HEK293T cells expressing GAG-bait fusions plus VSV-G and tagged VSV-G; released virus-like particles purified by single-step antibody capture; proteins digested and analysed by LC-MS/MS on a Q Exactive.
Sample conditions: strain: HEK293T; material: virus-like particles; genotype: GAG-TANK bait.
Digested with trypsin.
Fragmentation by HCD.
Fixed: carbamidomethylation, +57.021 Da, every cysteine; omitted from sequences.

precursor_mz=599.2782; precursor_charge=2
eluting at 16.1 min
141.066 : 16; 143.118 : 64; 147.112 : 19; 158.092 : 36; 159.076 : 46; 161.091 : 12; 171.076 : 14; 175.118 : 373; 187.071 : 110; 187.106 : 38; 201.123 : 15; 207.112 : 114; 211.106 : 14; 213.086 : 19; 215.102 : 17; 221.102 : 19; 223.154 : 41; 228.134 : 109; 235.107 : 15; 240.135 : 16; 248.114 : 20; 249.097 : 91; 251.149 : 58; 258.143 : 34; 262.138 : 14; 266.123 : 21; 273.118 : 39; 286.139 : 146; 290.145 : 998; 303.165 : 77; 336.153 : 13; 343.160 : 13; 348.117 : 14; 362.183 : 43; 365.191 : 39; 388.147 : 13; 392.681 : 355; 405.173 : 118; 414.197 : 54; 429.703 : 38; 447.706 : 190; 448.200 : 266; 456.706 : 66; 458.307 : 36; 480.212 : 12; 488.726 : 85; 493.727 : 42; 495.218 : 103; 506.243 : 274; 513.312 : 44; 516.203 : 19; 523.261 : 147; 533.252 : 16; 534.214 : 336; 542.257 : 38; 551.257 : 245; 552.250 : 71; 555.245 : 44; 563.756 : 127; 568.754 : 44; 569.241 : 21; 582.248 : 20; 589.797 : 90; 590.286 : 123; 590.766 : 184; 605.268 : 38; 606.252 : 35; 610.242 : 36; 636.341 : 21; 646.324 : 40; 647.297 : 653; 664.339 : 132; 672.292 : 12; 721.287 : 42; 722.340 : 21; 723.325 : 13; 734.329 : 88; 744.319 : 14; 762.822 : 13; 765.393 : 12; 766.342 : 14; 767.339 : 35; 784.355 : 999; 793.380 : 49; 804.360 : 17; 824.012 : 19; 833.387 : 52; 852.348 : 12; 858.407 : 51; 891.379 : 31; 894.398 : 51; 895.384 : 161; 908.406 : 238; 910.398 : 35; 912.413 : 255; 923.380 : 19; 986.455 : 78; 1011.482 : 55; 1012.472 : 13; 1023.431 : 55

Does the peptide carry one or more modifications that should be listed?
None to report.

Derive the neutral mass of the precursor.
Neutral mass: 1196.542 Da; formula: (m/z − 1.00728) × 2.

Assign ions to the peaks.
158.092  y1-NH3
159.076  a2
175.118  y1
187.071  b2
187.106  internal-DV-CO
215.102  internal-DV
223.154  internal-HL-CO
228.134  internal-VQ
251.149  internal-HL
258.143  a3
266.123  internal-QH
273.118  y2-NH3
286.139  b3
290.145  y2
343.160  internal-DVQ
365.191  internal-VQH
388.147  y3-NH3
392.681  y6(2+)
405.173  y3
414.197  b4
447.706  y7-H2O(2+)
448.200  y7-NH3(2+)
456.706  y7(2+)
495.218  internal-HLED
506.243  y8(2+)
516.203  y4-H2O
523.261  a5
534.214  y4
551.257  b5
555.245  y9-NH3(2+)
563.756  y9(2+)
590.766  precursor-NH3(2+)
636.341  a6
646.324  b6-H2O
647.297  y5
664.339  b6
766.342  y6-H2O
784.355  y6
793.380  b7
891.379  b8-NH3
894.398  y7-H2O
895.384  y7-NH3
908.406  b8
912.413  y7
1011.482  y8
1023.431  b9

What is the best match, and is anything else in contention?
#1 ADVQHLEDDR, probability 0.99

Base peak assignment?
Peak at m/z 784.355, assigned y6: the last 6 residues (HLEDDR), charge 1+.

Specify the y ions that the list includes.
y1, y2, y3, y4, y5, y6, y7, y8 and y9.